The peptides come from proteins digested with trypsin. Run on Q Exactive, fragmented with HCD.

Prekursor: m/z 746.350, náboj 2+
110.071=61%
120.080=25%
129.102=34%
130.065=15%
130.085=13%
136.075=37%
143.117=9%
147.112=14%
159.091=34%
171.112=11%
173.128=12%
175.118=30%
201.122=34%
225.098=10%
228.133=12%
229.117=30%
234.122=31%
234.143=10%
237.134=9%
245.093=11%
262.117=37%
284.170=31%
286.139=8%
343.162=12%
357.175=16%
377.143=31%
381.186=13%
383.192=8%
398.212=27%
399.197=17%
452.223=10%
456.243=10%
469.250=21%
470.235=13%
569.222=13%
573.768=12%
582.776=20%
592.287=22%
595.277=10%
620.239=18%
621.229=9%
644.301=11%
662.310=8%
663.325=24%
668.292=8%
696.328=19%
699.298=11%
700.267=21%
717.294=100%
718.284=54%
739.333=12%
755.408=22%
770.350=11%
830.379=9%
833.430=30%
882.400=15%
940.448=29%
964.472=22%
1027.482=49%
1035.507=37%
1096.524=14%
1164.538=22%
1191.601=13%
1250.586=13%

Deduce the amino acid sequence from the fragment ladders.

The 2+ precursor ion, m/z 746.350, has neutral mass 1490.685 Da.

y series, C-terminal end first, starting from the mass of water plus a proton (19.018):
y1 147.112: +128.094 = K
y2 284.170: +137.058 = H
y3 398.212: +114.042 = N
y4 469.250: +71.038 = A
y5 620.239: +150.989 = C(+47.98)
y6 717.294: +97.055 = P
y7 830.379: +113.085 = L/I
Delta mass, final y ion to intact peptide (MH+): 661.31 = a gap, left open

We read the b series from the N-terminus, starting from a proton (1.007):
b2 262.117: +261.110 = a gap that could be F + N
b3 377.143: +115.026 = D
b(n) 662.310: +285.167 = a gap that could be V + W

From these steps alone: [261.110 Da]D[285.167 Da]LPC[Trioxidation]ANHK. I and L are not distinguished.

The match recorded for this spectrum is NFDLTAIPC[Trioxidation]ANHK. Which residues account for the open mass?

NF weighs 261.111, for the gap of 261.110.
LTA weighs 285.169, for the gap of 285.167.
Whole peptide: calculated 1490.682 Da, measured 1490.685.

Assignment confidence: 0.90
Assigned peaks: y1 +K 147.112 | y2 +H 284.170 | y3 +N 398.212 | y4 +A 469.250 | y5 +C[Trioxidation] 620.239 | y6 +P 717.294 | y7 +I 830.379 | b2 +NF 262.117 | b3 +D 377.143 | b6 +LTA 662.310 | y1-H2O 129.102 | y1-NH3 130.085 | y3-NH3 381.186 | y4-NH3 452.223 | y6-NH3 700.267 | b2-NH3 245.093 | b6-H2O 644.301 | a2 234.122 | imm. H 110.071 | imm. F 120.080